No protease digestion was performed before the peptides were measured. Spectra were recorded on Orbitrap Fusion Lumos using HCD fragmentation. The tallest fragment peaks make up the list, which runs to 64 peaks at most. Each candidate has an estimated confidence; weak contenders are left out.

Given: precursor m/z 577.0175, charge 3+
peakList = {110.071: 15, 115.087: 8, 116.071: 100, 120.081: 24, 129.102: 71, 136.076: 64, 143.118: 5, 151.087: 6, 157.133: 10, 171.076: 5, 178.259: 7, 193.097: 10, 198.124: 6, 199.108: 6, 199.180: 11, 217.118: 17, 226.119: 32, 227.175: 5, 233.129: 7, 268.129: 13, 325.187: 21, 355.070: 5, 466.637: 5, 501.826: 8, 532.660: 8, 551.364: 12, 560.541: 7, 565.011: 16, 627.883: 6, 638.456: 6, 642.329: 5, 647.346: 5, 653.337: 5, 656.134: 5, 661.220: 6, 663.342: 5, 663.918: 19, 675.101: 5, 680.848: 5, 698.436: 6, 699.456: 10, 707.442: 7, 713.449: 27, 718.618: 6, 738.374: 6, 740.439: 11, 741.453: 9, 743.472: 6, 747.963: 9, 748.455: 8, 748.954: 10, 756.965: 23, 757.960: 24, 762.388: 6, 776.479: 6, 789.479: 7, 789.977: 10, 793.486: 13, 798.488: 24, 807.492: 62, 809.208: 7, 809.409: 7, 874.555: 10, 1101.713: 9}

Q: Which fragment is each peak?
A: 116.071 -> y1, 217.118 -> y2, 227.175 -> b2, 874.555 -> b7, 501.826 -> b8^2, 1101.713 -> b9, 551.364 -> b9^2, 663.918 -> b11^2, 713.449 -> b12^2, 756.965 -> b13^2, 807.492 -> b14^2, 199.108 -> y2-18, 747.963 -> b13-18^2, 748.455 -> b13-17^2, 798.488 -> b14-18^2, 199.180 -> a2, 198.124 -> PQ-28 internal, 226.119 -> PQ internal, 325.187 -> VPQ internal, 136.076 -> imm(Y), 748.954 -> b13-17^2 isotope

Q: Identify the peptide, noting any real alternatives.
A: LLVRYTKKVPQVSTP (99%)

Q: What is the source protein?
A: Albumin (ALB, P02768), residues 431 to 445.